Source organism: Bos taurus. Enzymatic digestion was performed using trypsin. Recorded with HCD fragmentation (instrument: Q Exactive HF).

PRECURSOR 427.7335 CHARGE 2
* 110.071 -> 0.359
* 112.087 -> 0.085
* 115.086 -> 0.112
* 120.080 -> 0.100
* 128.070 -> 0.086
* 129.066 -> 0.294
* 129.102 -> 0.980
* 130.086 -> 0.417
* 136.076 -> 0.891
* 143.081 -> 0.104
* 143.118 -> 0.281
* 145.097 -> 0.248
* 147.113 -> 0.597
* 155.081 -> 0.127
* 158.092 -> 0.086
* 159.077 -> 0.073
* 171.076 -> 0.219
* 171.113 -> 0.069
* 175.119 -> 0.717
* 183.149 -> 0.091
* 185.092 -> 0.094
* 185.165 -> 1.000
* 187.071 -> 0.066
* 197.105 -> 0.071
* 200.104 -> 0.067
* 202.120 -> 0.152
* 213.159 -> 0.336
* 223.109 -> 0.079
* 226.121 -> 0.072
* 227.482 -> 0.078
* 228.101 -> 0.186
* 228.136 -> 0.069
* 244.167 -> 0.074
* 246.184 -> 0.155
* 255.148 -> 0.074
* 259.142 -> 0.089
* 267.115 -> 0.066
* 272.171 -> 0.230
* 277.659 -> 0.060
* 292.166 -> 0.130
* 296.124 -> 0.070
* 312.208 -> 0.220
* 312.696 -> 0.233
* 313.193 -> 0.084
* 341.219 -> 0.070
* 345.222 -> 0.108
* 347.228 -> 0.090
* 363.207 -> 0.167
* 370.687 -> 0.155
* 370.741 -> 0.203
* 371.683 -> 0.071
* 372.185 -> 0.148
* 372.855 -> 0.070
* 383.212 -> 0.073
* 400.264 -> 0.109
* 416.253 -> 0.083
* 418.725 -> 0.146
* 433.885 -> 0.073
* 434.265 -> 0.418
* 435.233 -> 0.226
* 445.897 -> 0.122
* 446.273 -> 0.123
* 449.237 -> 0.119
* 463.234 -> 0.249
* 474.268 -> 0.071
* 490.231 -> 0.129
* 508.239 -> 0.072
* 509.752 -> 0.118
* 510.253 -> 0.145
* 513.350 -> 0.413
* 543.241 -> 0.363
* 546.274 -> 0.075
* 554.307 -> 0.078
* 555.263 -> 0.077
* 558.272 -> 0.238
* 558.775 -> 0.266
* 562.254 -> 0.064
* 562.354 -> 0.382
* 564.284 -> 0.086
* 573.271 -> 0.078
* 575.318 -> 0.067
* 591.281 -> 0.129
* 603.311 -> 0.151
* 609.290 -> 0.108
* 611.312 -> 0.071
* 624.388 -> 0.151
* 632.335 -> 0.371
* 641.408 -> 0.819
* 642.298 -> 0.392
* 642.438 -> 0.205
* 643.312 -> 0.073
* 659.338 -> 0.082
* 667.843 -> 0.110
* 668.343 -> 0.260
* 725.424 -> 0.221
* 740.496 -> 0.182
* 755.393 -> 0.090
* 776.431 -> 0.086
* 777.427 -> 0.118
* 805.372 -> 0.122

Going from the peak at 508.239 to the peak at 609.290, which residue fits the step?
Subtraction gives 101.051, which matches the residue mass of threonine (T) (101.048).

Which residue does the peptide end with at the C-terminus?
It is lysine (K).

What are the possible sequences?
(+42.01)-SYKSTVK (99%)

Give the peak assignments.
- y1, 147.113
- y2, 246.184
- y3, 347.228
- y4, 434.265
- y5, 562.354
- y6, 725.424
- y6^2, 363.207
- b4, 508.239
- b5, 609.290
- y1-H2O, 129.102
- y1-NH3, 130.086
- y4-H2O, 416.253
- b4-H2O, 490.231
- b5-H2O, 591.281
- precursor-H2O^2, 418.725
- immonium Y, 136.076

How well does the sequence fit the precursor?
The calculated value is m/z 427.7345, and the resulting error is -2.4 ppm.

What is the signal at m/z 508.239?
That peak, m/z 508.239, is b4: the first 4 residues (SYKS), charge 1+.

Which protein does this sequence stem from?
KRT6A protein (KRT6A, A4FV94), residues 2 to 8 (not unique: other genes encoding it, 2).